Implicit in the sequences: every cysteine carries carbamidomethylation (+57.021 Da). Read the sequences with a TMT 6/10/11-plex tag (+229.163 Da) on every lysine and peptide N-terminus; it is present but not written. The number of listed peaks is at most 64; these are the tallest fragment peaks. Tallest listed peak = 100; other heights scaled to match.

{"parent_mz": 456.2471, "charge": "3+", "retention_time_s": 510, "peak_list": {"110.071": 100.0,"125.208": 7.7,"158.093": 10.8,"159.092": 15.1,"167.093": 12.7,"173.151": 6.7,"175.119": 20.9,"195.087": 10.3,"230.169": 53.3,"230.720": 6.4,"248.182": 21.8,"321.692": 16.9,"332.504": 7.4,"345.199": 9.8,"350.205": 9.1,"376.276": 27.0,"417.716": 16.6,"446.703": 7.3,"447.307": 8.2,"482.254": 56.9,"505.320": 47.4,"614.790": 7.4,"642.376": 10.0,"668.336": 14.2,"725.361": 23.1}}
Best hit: HDWGHEK, probability 99%
Mods: only the fixed ones
Protein's organism: Homo sapiens
Measured neutral mass: 1365.719 Da
Order not fixed by the main ion series: H1-D2
Annotated peaks:
imm H	110.071
imm W	159.092
internal GH-CO	167.093
internal GH	195.087
intact tag	230.169
y(3)²⁺	321.692
y(4)²⁺	350.205
y(1)	376.276
b(2)	482.254
y(2)	505.320
y(3)	642.376
b(3)	668.336
b(4)	725.361

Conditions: Species of origin: Homo sapiens. Conditions of this sample: material: vitreous humor. The peptides result from digestion with trypsin. Mass spectrometer Orbitrap Exploris 480, fragmentation HCD.